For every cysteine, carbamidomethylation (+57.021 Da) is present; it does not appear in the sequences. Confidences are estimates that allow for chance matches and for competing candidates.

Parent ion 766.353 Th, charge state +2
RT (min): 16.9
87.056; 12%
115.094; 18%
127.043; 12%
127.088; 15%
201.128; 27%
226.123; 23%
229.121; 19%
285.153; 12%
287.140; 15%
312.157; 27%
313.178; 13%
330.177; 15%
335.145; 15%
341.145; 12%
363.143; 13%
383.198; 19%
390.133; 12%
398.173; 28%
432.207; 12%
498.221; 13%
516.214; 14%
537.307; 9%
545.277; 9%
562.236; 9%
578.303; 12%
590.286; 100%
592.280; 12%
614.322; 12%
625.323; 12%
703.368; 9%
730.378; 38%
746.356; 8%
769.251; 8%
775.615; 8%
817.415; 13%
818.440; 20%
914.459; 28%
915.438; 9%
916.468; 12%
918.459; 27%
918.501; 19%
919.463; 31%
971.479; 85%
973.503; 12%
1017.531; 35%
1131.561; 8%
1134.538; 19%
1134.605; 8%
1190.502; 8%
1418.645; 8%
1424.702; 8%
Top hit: GPQDYGPNIPASCR
Reliability: 90%
Elemental formula: C64H98N20O22S
Matched intensity: 35%
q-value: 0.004
From protein: 23 kDa integral membrane protein (Q26499)
Position in protein: 149-162
Measured neutral mass: 1530.691 Da
Order not shown by the fragments: G1-D4, P10-S12, C13-R14
Interpreted peaks:
87.056; 12% immonium N
115.094; 18% unassigned
127.043; 12% unassigned
127.088; 15% a2+
201.128; 27% unassigned
226.123; 23% unassigned
229.121; 19% unassigned
285.153; 12% unassigned
287.140; 15% unassigned
312.157; 27% unassigned
313.178; 13% unassigned
330.177; 15% unassigned
335.145; 15% y2+
341.145; 12% unassigned
363.143; 13% unassigned
383.198; 19% unassigned
390.133; 12% unassigned
398.173; 28% b4+
432.207; 12% unassigned
498.221; 13% unassigned
516.214; 14% unassigned
537.307; 9% unassigned
545.277; 9% unassigned
562.236; 9% unassigned
578.303; 12% unassigned
590.286; 100% y5+
592.280; 12% unassigned
614.322; 12% unassigned
625.323; 12% unassigned
703.368; 9% y6+
730.378; 38% unassigned
746.356; 8% unassigned
769.251; 8% unassigned
775.615; 8% unassigned
817.415; 13% y7+
818.440; 20% unassigned
914.459; 28% y8+
915.438; 9% unassigned
916.468; 12% unassigned
918.459; 27% unassigned
918.501; 19% unassigned
919.463; 31% unassigned
971.479; 85% y9+
973.503; 12% unassigned
1017.531; 35% unassigned
1131.561; 8% unassigned
1134.538; 19% y10+
1134.605; 8% unassigned
1190.502; 8% unassigned
1418.645; 8% unassigned
1424.702; 8% unassigned

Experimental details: Species of origin: Schistosoma haematobium. Sample conditions: run type: fraction series; strain: Egyptian strain; extract: OFFGEL fraction, trypsin digest; fraction: 11. Digested with trypsin. Instrument of acquisition: TripleTOF 5600.